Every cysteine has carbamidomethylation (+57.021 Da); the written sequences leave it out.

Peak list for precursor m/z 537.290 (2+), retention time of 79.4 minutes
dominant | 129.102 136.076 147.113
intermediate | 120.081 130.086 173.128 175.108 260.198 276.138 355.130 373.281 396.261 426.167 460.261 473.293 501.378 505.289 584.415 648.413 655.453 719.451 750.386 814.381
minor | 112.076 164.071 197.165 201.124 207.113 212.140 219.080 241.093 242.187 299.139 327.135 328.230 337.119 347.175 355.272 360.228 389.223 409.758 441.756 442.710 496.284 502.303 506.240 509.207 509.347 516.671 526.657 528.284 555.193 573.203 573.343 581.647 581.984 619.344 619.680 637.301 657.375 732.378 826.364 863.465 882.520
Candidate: [Formyl]-YYAM[Oxidation]KILK
Probability: 0.90
Other possibilities: nothing close
Calculated monoisotopic mass: 1072.5627 Da | Explained intensity: 79% | Bonds covered: 7 of 7 | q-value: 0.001
Peak annotations: 136.076 (Imm-Y), 129.102 (y1-H2O), 147.113 (y1), 655.453 (y6-CH4SO), 130.086 (y1-NH3), 426.167 (b3), 719.451 (y6), 355.130 (b2), 260.198 (y2), 584.415 (y5-CH4SO), 648.413 (y5), 814.381 (b6), 276.138 (internal-M[Oxidation]K), 750.386 (b6-CH4SO), 460.261 (internal-AM[Oxidation]KI), 505.289 (prec-CH4SO^2), 501.378 (y4), 373.281 (y3), 328.230 (y6-CH4SO^2), 573.203 (b4), 347.175 (internal-AM[Oxidation]K), 164.071 (a1), 389.223 (internal-M[Oxidation]KI), 219.080 (internal-AM[Oxidation]), 863.465 (b7-CH4SO), 242.187 (y2-H2O), 327.135 (a2), 360.228 (y6^2), 337.119 (b2-H2O), 637.301 (b5-CH4SO), 355.272 (y3-H2O), 555.193 (b4-H2O), 528.284 (prec-H2O^2), 502.303 (internal-M[Oxidation]KIL), 509.207 (b4-CH4SO), 882.520 (y7)

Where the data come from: Origin (species): Homo sapiens. Recorded for this sample: strain: HEK293T; material: cells; genotype: HA-AKT1 overexpression; time: 48 h post transfection; extract: HA immunoprecipitation, AKT1 gel band. The protein sample was treated with trypsin for digestion. Acquisition: HCD on Orbitrap Fusion Lumos.